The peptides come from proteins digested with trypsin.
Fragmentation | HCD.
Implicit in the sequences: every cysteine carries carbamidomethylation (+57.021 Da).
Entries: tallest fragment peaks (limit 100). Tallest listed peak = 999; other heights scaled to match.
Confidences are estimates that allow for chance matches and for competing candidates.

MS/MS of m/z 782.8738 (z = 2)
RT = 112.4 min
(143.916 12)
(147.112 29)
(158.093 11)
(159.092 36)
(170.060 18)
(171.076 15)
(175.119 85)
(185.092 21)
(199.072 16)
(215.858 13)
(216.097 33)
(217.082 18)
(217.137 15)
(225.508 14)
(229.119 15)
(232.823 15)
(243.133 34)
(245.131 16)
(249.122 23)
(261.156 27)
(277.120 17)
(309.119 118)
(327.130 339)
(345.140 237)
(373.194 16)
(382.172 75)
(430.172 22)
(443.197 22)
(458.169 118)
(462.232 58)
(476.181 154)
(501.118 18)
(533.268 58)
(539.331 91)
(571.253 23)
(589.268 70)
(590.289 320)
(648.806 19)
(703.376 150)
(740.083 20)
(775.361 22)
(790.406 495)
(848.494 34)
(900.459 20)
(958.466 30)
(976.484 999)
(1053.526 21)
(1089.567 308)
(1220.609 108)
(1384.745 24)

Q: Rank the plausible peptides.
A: ESQMIWSLGASAER
Match probability: 99%

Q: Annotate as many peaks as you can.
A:
y1	175.12
y4	462.23
y5	533.27
y6	590.29
y7	703.38
y8	790.41
y9	976.48
y10	1089.57
y11	1220.61
b2	217.08
b3	345.14
b4	476.18
b5	589.27
y1-NH3	158.09
y9-H2O	958.47
b2-H2O	199.07
b3-H2O	327.13
b4-H2O	458.17
b5-H2O	571.25
internal SQ	216.10
internal MI-CO	217.14
internal MI	245.13
immonium W	159.09